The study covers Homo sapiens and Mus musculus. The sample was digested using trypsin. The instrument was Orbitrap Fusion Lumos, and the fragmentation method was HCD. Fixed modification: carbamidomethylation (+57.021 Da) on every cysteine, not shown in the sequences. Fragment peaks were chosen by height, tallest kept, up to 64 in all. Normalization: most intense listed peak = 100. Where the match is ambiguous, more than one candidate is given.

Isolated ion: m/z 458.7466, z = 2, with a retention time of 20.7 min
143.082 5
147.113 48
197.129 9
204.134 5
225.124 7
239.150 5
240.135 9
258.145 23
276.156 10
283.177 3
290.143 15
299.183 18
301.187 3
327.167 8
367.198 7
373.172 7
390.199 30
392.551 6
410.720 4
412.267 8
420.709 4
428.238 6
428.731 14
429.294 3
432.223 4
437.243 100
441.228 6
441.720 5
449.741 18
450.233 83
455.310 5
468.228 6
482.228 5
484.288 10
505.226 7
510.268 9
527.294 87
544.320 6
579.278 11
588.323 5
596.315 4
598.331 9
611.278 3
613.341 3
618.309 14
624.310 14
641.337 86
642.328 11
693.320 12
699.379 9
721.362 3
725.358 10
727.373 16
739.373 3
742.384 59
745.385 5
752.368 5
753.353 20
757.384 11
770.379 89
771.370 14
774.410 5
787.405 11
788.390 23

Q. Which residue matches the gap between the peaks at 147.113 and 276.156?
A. The separation is 129.043, consistent with glutamate (E) at residue mass 129.043.

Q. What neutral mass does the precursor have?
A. The expression (m/z − 1.00728) × 2 evaluates to 915.479 Da.

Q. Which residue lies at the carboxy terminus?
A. Lysine, K.

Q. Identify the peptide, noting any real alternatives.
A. (+43.01)-VRLDNEK, 90%

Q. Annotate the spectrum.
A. 143.082 b1 | 147.113 y1 | 258.145 y2-H2O | 276.156 y2 | 299.183 b2 | 373.172 y3-NH3 | 390.199 y3 | 412.267 b3 | 449.741 precursor-H2O++ | 450.233 precursor-NH3++ | 505.226 y4 | 510.268 b4-NH3 | 527.294 b4 | 613.341 a5 | 618.309 y5 | 624.310 b5-NH3 | 641.337 b5 | 742.384 a6 | 752.368 b6-H2O | 753.353 b6-NH3 | 757.384 y6-NH3 | 770.379 b6 | 774.410 y6

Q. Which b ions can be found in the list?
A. b1, b2, b3, b4, b5 and b6.

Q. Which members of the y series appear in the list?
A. y1, y2, y3, y4, y5 and y6.

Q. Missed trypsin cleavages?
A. Missed after R2; count 1.